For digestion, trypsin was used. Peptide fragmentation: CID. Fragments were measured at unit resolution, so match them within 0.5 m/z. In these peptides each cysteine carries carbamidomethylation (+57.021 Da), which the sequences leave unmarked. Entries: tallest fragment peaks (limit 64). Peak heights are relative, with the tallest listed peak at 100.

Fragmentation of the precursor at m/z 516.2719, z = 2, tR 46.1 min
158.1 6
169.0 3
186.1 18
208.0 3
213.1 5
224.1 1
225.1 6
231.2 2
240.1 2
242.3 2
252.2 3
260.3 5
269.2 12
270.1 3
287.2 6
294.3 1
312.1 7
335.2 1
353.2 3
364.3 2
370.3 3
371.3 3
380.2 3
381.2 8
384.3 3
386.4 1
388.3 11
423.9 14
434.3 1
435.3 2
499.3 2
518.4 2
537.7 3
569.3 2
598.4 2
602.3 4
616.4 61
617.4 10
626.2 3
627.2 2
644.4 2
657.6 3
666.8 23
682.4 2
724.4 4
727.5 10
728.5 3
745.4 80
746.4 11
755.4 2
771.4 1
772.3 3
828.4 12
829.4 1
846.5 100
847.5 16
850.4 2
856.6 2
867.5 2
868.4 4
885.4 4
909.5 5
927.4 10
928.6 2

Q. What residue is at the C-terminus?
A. Lysine, K.

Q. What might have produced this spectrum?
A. NATEVEQLK [secure, 99%]

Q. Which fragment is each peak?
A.
| m/z | ion |
|---|---|
| 260.3 | y(2) |
| 388.3 | y(3) |
| 616.4 | y(5) |
| 745.4 | y(6) |
| 846.5 | y(7) |
| 423.9 | y(7) 2+ |
| 186.1 | b(2) |
| 287.2 | b(3) |
| 772.3 | b(7) |
| 885.4 | b(8) |
| 242.3 | y(2)-H2O |
| 370.3 | y(3)-H2O |
| 371.3 | y(3)-NH3 |
| 499.3 | y(4)-H2O |
| 727.5 | y(6)-H2O |
| 828.4 | y(7)-H2O |
| 169.0 | b(2)-NH3 |
| 269.2 | b(3)-H2O |
| 626.2 | b(6)-H2O |
| 755.4 | b(7)-NH3 |
| 867.5 | b(8)-H2O |
| 868.4 | b(8)-NH3 |
| 158.1 | a(2) |
| 617.4 | y(5) 13C |
| 728.5 | y(6)-H2O 13C |
| 746.4 | y(6) 13C |
| 847.5 | y(7) 13C |

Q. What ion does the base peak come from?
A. You are looking at y(7) at m/z 846.5, which corresponds to the last 7 residues (TEVEQLK), charge 1+.

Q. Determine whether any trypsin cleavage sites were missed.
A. Missed sites: 0.

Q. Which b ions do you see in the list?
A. b2, b3, b7 and b8.